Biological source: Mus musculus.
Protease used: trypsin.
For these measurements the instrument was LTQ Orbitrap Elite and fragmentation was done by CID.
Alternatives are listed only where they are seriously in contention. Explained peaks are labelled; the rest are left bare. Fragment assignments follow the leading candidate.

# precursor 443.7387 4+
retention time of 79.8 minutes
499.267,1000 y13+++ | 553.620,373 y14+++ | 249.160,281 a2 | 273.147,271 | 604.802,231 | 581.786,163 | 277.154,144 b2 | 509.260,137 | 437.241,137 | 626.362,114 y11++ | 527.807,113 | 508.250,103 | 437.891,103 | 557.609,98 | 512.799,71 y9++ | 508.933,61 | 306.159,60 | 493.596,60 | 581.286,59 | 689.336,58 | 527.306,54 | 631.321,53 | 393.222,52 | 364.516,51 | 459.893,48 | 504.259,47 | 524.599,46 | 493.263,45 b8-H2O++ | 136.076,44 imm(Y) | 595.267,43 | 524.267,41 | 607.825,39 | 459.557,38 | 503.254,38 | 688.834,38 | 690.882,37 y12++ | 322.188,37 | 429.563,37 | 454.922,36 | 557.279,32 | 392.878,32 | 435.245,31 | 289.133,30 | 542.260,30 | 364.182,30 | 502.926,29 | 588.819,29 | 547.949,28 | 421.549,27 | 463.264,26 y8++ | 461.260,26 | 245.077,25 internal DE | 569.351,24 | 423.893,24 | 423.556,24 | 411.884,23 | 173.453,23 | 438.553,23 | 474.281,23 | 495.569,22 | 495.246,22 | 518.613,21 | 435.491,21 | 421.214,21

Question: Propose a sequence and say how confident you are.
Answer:
1. LYDENIVRESGHIVK (prob. 99%)

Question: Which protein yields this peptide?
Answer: Cilia- and flagella-associated protein 300 (Cfap300, Q8CC70), residues 114 to 128.

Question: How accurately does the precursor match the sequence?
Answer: -0.4 ppm, based on a calculated m/z of 443.7389.